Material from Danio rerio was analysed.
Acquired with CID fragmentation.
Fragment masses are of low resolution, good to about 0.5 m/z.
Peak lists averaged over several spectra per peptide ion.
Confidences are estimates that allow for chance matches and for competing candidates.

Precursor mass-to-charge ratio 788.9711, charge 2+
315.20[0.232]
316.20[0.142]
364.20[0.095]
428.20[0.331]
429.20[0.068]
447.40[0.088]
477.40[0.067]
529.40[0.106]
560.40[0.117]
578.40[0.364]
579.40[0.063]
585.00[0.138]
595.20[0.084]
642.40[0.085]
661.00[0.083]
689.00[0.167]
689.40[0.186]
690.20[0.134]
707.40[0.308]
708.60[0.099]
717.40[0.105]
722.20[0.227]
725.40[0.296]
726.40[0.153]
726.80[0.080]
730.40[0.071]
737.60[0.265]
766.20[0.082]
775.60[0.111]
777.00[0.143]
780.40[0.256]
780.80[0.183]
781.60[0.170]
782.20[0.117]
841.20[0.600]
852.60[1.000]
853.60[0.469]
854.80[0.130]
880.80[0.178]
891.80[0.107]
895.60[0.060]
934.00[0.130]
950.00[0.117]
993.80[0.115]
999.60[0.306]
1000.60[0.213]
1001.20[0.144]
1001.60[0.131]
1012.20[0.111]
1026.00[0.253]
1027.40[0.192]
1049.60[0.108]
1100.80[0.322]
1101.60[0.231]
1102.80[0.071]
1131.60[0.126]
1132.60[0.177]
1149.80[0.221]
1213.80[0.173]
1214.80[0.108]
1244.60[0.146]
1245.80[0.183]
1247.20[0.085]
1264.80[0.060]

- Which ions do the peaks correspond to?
  315.20  y3 +PAK
428.20  y4 +L
529.40  y5 +T
642.40  y6 +L
852.60  y8 +PL
999.60  y9 +F
1100.80  y10 +T
1213.80  y11 +I
689.00  y12 2+ +Y
364.20  b3 +SLY
477.40  b4 +I
578.40  b5 +T
725.40  b6 +F
1149.80  b10
560.40  b5-H2O
707.40  b6-H2O
1131.60  b10-H2O
429.20  y4 isotope
579.40  b5 isotope
708.60  b6-H2O isotope
726.40  b6 isotope
853.60  y8 isotope
1000.60  y9 isotope
1214.80  y11 isotope

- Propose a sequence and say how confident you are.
  SLYITFPLLTLPAK [99%]